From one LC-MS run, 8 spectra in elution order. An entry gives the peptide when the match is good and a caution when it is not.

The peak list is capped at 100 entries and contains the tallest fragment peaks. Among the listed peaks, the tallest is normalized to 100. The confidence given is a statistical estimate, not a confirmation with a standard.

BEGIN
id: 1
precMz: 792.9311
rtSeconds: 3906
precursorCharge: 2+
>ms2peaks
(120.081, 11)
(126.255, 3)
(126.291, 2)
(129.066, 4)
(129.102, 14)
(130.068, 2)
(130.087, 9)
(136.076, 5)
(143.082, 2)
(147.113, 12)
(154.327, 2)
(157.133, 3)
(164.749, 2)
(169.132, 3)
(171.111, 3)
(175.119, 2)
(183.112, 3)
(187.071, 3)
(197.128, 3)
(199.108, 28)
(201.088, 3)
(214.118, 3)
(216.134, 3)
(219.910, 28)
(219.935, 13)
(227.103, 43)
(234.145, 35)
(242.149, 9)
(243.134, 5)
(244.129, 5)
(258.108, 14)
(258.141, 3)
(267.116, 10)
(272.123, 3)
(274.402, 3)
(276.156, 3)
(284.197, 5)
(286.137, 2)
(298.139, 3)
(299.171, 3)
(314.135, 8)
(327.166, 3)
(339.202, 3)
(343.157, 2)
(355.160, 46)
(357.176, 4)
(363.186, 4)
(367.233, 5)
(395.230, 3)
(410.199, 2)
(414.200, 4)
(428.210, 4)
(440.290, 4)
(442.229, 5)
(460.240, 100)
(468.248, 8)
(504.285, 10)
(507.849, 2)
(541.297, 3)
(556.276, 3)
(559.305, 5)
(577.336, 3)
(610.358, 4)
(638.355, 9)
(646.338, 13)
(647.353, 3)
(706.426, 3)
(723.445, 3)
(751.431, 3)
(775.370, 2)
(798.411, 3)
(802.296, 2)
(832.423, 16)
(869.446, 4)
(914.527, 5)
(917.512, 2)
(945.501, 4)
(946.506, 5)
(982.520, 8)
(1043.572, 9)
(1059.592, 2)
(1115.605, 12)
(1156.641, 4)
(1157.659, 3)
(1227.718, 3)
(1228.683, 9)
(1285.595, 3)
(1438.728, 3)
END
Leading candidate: PEQLGLLWSVPESK as its M+2 isotope (confident, 99%)
Peak annotations: 460.240 -> y4, 355.160 -> b3, 227.103 -> b2, 234.145 -> y2, 199.108 -> a2, 832.423 -> y7, 258.108 -> internal-EQ, 129.102 -> y1-H2O, 646.338 -> y6, 147.113 -> y1, 1115.605 -> y10, 638.355 -> b6, 242.149 -> internal-QL, 130.087 -> y1-NH3, 1228.683 -> y11, 468.248 -> b4, 314.135 -> internal-PES, 442.229 -> y4-H2O, 946.506 -> y8 isotope, 284.197 -> internal-LGL, 559.305 -> y5, 610.358 -> a6, 945.501 -> y8, 428.210 -> internal-EQLG, 363.186 -> y3, 197.128 -> internal-VP, 299.171 -> internal-QLG, 327.166 -> a3, 541.297 -> y5-H2O, 751.431 -> b7, 216.134 -> y2-H2O, 169.132 -> internal-VP-CO, 171.111 -> internal-LG

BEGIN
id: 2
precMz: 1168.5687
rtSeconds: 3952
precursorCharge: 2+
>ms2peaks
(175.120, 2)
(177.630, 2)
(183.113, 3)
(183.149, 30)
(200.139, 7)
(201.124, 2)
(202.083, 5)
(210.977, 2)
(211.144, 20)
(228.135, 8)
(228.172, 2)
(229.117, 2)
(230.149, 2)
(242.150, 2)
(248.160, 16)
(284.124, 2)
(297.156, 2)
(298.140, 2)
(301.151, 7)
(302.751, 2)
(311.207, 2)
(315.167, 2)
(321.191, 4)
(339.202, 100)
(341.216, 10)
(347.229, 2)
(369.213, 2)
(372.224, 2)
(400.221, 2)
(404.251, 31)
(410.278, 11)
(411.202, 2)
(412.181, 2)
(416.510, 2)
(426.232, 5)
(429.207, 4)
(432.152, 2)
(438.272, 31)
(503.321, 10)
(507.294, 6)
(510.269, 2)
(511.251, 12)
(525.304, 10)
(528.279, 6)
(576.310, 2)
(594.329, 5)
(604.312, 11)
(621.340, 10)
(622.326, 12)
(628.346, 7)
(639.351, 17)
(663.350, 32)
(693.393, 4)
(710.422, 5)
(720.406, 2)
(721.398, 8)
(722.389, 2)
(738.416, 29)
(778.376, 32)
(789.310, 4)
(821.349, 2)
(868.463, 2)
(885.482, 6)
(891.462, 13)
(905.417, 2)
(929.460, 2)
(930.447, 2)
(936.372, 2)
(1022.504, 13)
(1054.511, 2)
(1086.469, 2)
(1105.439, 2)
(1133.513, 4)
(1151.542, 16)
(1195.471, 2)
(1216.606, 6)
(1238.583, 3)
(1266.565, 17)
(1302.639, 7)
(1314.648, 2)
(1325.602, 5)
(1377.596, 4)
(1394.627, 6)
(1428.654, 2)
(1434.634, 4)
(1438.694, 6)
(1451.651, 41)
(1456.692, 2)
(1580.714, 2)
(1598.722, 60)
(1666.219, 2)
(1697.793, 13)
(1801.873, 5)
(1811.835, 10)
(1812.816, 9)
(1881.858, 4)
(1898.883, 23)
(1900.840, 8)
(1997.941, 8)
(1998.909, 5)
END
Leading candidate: PIQVSNVFGQDEMIDC(cam)VGVTK (confident, 99%)
Peak annotations: 339.202 -> b3, 1598.722 -> y14, 1451.651 -> y13, 778.376 -> y7, 663.350 -> y6, 404.251 -> y4, 438.272 -> b4, 183.149 -> a2, 738.416 -> b7, 1898.883 -> y17, 211.144 -> b2, 1266.565 -> y11, 639.351 -> b6, 248.160 -> y2, 1151.542 -> y10, 1022.504 -> y9, 1697.793 -> y15, 891.462 -> y8, 622.326 -> b6-NH3, 410.278 -> a4, 1811.835 -> y16, 525.304 -> b5, 503.321 -> y5, 341.216 -> internal-IQV, 621.340 -> b6-H2O, 1997.941 -> y18, 721.398 -> b7-NH3, 228.135 -> internal-QV, 200.139 -> internal-QV-CO, 301.151 -> internal-VSN, 1394.627 -> y12, 507.294 -> b5-H2O, 885.482 -> b8, 710.422 -> a7, 202.083 -> internal-SN, 1881.858 -> y17-NH3, 429.207 -> internal-QVSN, 1377.596 -> y12-NH3, 1434.634 -> y13-NH3, 321.191 -> b3-H2O, 183.113 -> internal-VT-H2O, 868.463 -> b8-NH3, 242.150 -> internal-IQ, 347.229 -> y3, 297.156 -> internal-QVS-H2O, 432.152 -> internal-DC(cam)VG, 311.207 -> a3, 315.167 -> internal-QVS, 400.221 -> internal-VSNV, 1314.648 -> b12, 1580.714 -> y14-H2O, 1428.654 -> b13-NH3, 201.124 -> internal-VT, 230.149 -> y2-H2O, 720.406 -> b7-H2O, 229.117 -> internal-ID

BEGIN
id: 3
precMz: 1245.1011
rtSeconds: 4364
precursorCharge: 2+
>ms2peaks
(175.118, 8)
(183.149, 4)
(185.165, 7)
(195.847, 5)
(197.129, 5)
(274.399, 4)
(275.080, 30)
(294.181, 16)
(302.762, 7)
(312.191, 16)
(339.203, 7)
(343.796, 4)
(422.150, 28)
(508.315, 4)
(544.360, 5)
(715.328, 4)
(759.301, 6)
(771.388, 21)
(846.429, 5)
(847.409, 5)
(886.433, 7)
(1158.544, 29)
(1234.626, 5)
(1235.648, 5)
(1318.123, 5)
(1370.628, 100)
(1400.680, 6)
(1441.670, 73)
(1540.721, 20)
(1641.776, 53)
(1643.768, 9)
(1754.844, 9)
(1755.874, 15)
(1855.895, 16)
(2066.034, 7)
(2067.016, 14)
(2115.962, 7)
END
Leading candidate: C(cam)NFPITLTVAPDLC(cam)NPQNAWR as its M+2 isotope (confident, 99%)
Peak annotations: 1370.628 -> y11, 1441.670 -> y12, 1641.776 -> y14, 275.080 -> b2, 1158.544 -> y9, 422.150 -> b3, 771.388 -> y6, 1540.721 -> y13, 1855.895 -> y16, 312.191 -> internal-PIT, 294.181 -> internal-PIT-H2O, 1754.844 -> y15, 175.118 -> y1, 2066.034 -> y18, 846.429 -> b7, 715.328 -> b6-H2O

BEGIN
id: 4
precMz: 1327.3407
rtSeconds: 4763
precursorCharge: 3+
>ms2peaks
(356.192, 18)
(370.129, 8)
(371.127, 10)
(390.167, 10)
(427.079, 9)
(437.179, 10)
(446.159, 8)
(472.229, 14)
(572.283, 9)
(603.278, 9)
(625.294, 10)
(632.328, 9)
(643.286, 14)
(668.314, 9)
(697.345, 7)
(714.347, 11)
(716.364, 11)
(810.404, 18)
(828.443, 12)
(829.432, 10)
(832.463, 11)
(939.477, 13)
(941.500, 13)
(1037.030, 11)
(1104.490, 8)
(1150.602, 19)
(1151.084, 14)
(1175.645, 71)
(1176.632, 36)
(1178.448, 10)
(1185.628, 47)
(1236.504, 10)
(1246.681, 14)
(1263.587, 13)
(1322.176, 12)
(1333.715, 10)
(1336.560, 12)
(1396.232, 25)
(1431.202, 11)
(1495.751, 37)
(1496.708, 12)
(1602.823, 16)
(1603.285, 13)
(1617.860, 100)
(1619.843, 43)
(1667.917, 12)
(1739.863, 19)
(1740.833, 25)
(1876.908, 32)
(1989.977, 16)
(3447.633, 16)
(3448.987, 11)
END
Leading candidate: ITLGPYENVEAFSQEPLVIHYENSAPFVTVNTLER as its M+3 isotope (leaning, 70%); ITLGPYEN(deam)VEAFSQEPLVIHYENSAPFVTVNTLER as its M+2 isotope (doubtful, 15%)
The 1 Da shift has two readings: isotope or deamidation.
Peak annotations for the first candidate: 1175.645 -> y10, 1495.751 -> y26++, 1876.908 -> y16, 1739.863 -> y15, 1246.681 -> y11, 1322.176 -> y23++, 832.463 -> y7, 390.167 -> internal-PYE, 1333.715 -> y12, 603.278 -> internal-PYENV

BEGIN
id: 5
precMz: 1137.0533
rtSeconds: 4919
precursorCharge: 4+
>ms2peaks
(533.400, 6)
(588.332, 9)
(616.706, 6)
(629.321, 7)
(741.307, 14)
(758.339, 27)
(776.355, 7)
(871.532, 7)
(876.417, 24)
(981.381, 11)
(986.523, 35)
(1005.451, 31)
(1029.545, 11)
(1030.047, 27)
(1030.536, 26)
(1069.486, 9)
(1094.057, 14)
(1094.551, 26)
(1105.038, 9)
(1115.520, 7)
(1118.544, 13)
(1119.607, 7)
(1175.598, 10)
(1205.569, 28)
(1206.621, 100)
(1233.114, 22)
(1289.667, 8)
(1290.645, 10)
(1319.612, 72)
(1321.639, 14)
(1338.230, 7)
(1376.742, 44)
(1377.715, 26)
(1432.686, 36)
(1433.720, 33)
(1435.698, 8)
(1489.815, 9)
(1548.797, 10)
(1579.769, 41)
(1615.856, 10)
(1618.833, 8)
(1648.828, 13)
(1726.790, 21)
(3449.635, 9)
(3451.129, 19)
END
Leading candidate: NLTDENAPDVYSC(cam)MQLLLDYGASPNIVDQGEFTPLHHVLR as its M+3 isotope (fairly confident, 90%)
Peak annotations: 986.523 -> y17++, 1030.047 -> y18++, 758.339 -> b7, 1094.551 -> y20++ isotope, 1233.114 -> y22++, 1094.057 -> y20++, 741.307 -> b7-NH3, 1548.797 -> y13, 1175.598 -> y21++, 1069.486 -> b10, 1289.667 -> y23++, 871.532 -> y7

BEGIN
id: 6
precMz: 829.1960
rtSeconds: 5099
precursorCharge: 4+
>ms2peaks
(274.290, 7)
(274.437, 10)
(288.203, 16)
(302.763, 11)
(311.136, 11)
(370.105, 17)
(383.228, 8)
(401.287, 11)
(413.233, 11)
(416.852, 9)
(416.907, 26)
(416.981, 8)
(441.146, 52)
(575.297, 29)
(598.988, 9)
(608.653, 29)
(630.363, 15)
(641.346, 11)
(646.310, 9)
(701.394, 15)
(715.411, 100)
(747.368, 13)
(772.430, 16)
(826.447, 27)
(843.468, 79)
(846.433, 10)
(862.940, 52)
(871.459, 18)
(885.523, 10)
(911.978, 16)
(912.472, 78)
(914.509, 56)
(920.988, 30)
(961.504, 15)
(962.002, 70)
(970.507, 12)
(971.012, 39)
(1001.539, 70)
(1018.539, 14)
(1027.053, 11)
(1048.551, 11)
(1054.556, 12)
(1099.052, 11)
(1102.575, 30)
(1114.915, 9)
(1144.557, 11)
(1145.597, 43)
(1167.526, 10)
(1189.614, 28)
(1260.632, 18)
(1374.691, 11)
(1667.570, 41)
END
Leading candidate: QAQGELLVEHLVHTGEVVLASTSAQGQEIIR as its M+1 isotope (fairly confident, 90%)
Peak annotations: 715.411 -> y6, 843.468 -> y7, 912.472 -> b17-NH3++, 1001.539 -> y9, 962.002 -> b18-NH3++, 914.509 -> y8, 862.940 -> b16-NH3++, 971.012 -> b18++ isotope, 920.988 -> b17++, 1102.575 -> y10, 1189.614 -> y11, 826.447 -> y7-NH3, 871.459 -> b16++, 1260.632 -> y12, 911.978 -> b17-H2O++, 288.203 -> y2, 961.504 -> b18-H2O++, 1018.539 -> b19-NH3++, 970.507 -> b18++, 401.287 -> y3, 1027.053 -> b19++, 413.233 -> y7-H2O++, 311.136 -> b3-NH3

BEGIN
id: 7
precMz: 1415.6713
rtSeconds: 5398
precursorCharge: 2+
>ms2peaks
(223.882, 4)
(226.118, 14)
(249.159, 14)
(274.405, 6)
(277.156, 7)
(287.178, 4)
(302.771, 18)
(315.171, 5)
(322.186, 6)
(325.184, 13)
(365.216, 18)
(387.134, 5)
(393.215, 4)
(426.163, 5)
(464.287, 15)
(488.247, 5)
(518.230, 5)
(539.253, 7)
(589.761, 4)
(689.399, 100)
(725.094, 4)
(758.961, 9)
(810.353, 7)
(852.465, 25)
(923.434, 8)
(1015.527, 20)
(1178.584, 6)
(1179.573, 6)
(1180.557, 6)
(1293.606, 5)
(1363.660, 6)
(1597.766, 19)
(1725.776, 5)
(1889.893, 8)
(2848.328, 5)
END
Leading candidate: LYFDMGTLYQSFANYYYPQVFAK as its M+1 isotope (fairly confident, 85%)
Peak annotations: 689.399 -> y6, 852.465 -> y7, 1015.527 -> y8, 1597.766 -> y13, 365.216 -> y3, 464.287 -> y4, 249.159 -> a2, 226.118 -> internal-PQ, 923.434 -> b8-H2O, 277.156 -> b2, 810.353 -> b7-H2O, 539.253 -> b4, 1363.660 -> y11, 1178.584 -> y9, 488.247 -> internal-YPQV, 426.163 -> internal-YFD

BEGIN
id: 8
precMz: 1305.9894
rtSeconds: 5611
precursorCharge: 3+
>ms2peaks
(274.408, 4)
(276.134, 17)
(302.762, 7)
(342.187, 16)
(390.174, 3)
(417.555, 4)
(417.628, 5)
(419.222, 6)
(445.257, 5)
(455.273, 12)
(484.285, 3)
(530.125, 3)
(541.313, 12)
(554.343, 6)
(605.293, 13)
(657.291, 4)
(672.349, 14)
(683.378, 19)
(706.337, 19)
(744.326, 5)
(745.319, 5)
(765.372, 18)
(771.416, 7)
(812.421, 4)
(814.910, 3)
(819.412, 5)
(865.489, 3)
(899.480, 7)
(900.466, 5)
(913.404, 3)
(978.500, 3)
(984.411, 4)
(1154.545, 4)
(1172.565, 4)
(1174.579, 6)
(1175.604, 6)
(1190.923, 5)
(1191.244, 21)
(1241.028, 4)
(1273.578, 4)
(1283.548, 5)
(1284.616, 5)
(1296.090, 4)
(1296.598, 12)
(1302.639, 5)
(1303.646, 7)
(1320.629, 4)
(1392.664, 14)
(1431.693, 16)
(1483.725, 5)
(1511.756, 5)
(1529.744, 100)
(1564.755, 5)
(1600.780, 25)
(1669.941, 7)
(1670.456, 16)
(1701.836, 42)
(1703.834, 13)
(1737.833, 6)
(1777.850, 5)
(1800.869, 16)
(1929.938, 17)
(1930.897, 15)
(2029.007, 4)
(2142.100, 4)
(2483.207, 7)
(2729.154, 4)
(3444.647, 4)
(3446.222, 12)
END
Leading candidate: EVFQNGSWQILEPIMLVEVTAPEEFQGAVMGHLSK as its M+2 isotope (fairly confident, 90%)
Peak annotations: 1529.744 -> y14, 1701.836 -> y16, 1600.780 -> y15, 683.378 -> internal-PIMLVE, 765.372 -> y14++, 1929.938 -> y18, 276.134 -> internal-FQ, 342.187 -> internal-PIM, 1431.693 -> b12, 1800.869 -> y17, 672.349 -> y6, 541.313 -> y5, 771.416 -> y7, 1303.646 -> y12, 899.480 -> y9, 1284.616 -> b11-H2O, 1302.639 -> b11, 1511.756 -> y14-H2O, 744.326 -> b7-H2O, 745.319 -> b7-NH3, 2029.007 -> y19, 2142.100 -> y20, 657.291 -> b6-H2O, 484.285 -> y4, 390.174 -> internal-FQN

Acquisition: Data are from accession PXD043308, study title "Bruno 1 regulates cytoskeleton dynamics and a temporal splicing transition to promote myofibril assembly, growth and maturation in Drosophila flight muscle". The sample was taken from Drosophila melanogaster. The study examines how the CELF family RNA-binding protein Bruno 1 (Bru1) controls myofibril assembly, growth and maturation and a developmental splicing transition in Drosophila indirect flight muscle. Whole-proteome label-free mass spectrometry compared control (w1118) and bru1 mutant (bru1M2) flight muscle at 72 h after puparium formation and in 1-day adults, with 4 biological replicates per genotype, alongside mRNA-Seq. Conditions of this sample: material: flight muscle. Proteins were proteolysed with trypsin. Fragmentation: HCD; instrument: Q Exactive HF.